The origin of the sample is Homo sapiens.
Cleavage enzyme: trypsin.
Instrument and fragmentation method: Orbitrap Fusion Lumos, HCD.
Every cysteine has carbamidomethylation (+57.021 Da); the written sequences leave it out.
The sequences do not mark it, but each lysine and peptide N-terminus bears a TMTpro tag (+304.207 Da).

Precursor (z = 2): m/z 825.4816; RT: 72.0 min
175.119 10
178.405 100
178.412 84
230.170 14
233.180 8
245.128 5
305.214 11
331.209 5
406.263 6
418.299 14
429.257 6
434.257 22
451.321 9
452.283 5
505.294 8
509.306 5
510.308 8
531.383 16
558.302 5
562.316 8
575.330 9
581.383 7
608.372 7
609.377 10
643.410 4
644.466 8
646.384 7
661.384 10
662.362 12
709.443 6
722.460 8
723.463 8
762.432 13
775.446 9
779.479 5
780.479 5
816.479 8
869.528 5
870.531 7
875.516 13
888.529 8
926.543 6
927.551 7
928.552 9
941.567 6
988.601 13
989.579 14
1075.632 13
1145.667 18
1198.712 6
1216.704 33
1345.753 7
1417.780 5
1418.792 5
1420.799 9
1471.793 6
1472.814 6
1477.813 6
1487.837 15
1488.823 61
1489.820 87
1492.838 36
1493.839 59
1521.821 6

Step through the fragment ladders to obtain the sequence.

The precursor ion (m/z 825.4816, charge 2+) has a neutral mass of 1648.949 Da.

For the y series, read from the C-terminus and start from water plus a proton (19.018):
y1 175.119: +156.101 = R
y ion 331.209: +156.090 = a gap, perhaps R, or G + V
y ion 575.330: +244.121 = a gap, perhaps F + P, or L/I + M
y ion 662.362: +87.032 = S
y ion 775.446: +113.084 = L/I
y ion 888.529: +113.083 = L/I
y ion 989.579: +101.050 = T
y ion 1145.667: +156.088 = a gap, perhaps R, or G + V
y ion 1216.704: +71.037 = A
The gap from the last y ion to the whole peptide (MH+) is 433.25, which corresponds to E with the terminal +304.21

b series, reading in from the N-terminus, initial value a proton (1.007):
b1 434.257: +433.250 = E with the terminal +304.21
b2 505.294: +71.037 = A
b3 562.316: +57.022 = G
b4 661.384: +99.068 = V
b5 762.432: +101.048 = T
b6 875.516: +113.084 = L/I
b7 988.601: +113.085 = L/I
b8 1075.632: +87.031 = S

Partial sequence: EAGVTLLS[244.121 Da][156.090 Da]R. L is written for L/I.

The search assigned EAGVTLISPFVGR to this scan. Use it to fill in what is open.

PF accounts for the 244.121 gap (calc. 244.121).
VG accounts for the 156.090 gap (calc. 156.090).
Its calculated mass is 1648.947 Da, and the precursor gives 1648.949.

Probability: 0.99
Annotation:
- 1216.70: y12
- 434.26: b1
- 1145.67: y11
- 989.58: y9
- 875.52: b6
- 988.60: b7
- 762.43: b5
- 1075.63: b8
- 662.36: y6
- 305.21: intact tag
- 175.12: y1
- 661.38: b4
- 575.33: y5
- 775.45: y7
- 888.53: y8
- 816.48: p-H2O 2+
- 505.29: b2
- 562.32: b3
- 406.26: a1
- 558.30: y5-NH3
- 331.21: y3